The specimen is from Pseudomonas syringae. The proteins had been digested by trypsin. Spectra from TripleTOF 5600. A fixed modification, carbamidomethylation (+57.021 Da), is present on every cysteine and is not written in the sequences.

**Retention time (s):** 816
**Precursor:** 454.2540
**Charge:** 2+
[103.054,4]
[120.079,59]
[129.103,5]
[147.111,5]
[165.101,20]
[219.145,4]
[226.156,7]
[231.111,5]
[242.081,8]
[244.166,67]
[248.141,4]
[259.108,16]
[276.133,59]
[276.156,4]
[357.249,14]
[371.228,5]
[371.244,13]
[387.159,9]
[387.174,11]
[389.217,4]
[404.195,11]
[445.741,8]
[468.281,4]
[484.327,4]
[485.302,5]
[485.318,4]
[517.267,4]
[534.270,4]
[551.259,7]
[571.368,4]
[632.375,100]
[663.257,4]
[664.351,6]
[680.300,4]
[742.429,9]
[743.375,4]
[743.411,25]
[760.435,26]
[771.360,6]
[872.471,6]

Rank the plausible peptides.
FQFQIPK - 99%

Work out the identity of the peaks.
{"y1": 147.111, "y2": 244.166, "y3": 357.249, "y4": 485.302, "y5": 632.375, "y6": 760.435, "b2": 276.133, "b4": 551.259, "b5": 664.351, "y1-H2O": 129.103, "y2-H2O": 226.156, "y4-NH3": 468.281, "y6-NH3": 743.411, "b2-NH3": 259.108, "b6-H2O": 743.375, "a2": 248.141, "parent-NH3(2+)": 445.741, "int FQI": 389.217, "int QFQ": 404.195, "immonium F": 120.079}